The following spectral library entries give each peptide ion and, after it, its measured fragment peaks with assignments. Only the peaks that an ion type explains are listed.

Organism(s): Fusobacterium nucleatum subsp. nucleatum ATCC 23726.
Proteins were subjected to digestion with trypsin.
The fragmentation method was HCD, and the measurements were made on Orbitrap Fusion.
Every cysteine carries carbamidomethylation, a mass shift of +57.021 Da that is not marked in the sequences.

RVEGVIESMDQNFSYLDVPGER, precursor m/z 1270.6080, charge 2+
175.12:18.2 "y(1)"
201.12:5.7 "int VE-CO"
229.12:5.1 "int VE"
284.12:4.8 "int PGE"
330.17:5.0 "int IES"
342.20:4.5 "int VIE"
383.19:4.8 "int VPGE"
385.22:11.5 "b(3)"
441.21:18.7 "y(4)-NH3"
458.24:25.3 "y(4)"
524.28:3.3 "b(5)-NH3"
539.29:3.7 "y(5)-H2O"
540.28:4.6 "y(5)-NH3"
557.31:100.0 "y(5)"
654.39:3.5 "b(6)"
672.33:4.1 "y(6)"
766.41:3.5 "b(7)-NH3"
783.43:10.5 "b(7)"
1035.51:3.0 "y(9)"
1099.51:7.4 "b(10)-NH3"
1116.54:36.7 "b(10)"
1182.58:3.6 "y(10)"
1261.61:6.3 "prec-H2O(2+)"
1262.10:28.9 "prec-NH3(2+)"
1406.68:3.0 "y(12)-H2O"
1407.66:5.5 "y(12)-NH3"
1424.68:18.2 "y(12)"
1757.78:5.8 "y(15)"
1966.89:6.5 "b(17)-NH3"
1983.91:27.5 "b(17)"
Certainty: almost certain, 99%

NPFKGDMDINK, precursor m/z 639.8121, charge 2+
120.08:15.3 "immonium F"
129.10:100.0 "y(1)-H2O"
130.09:23.1 "y(1)-NH3"
147.11:39.1 "y(1)"
184.11:9.5 "a(2)"
195.08:9.8 "b(2)-NH3"
212.10:8.1 "b(2)"
244.13:11.4 "y(2)-NH3"
261.16:31.1 "y(2)"
341.16:10.5 "b(3)-H2O"
342.15:24.3 "b(3)-NH3"
359.17:11.6 "b(3)"
374.24:8.7 "y(3)"
419.12:11.6 "int GDMD"
582.79:7.8 "y(10)(2+)"
620.31:8.4 "y(5)"
792.36:28.6 "y(7)"
905.39:6.7 "b(8)"
920.45:14.7 "y(8)"
1067.52:4.8 "y(9)"
Certainty: almost certain, 99%

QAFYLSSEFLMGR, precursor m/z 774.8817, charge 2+
136.08:100.0 "immonium Y"
172.11:35.9 "a(2)"
175.12:16.7 "y(1)"
182.09:43.6 "b(2)-H2O"
183.08:9.1 "b(2)-NH3"
200.10:37.8 "b(2)"
201.12:7.6 "int LS"
219.11:7.3 "int AF"
232.14:14.1 "y(2)"
283.14:23.2 "int FY-CO"
311.14:11.7 "int FY"
329.16:22.3 "b(3)-H2O"
330.15:24.9 "b(3)-NH3"
346.16:6.5 "y(3)-NH3"
347.17:51.1 "b(3)"
363.18:15.5 "y(3)"
364.15:7.0 "int SEF"
382.18:7.6 "int AFY"
390.20:10.2 "int EFL"
451.18:8.8 "int SSEF"
476.27:12.1 "y(4)"
492.23:12.7 "b(4)-H2O"
493.21:10.5 "b(4)-NH3"
623.33:34.9 "y(5)"
752.38:12.9 "y(6)"
765.88:7.0 "prec-H2O(2+)"
839.41:41.1 "y(7)"
1021.51:6.5 "y(9)-H2O"
1039.53:82.2 "y(9)"
1202.59:62.3 "y(10)"
1349.66:50.3 "y(11)"
1420.69:8.4 "y(12)"
Certainty: almost certain, 99%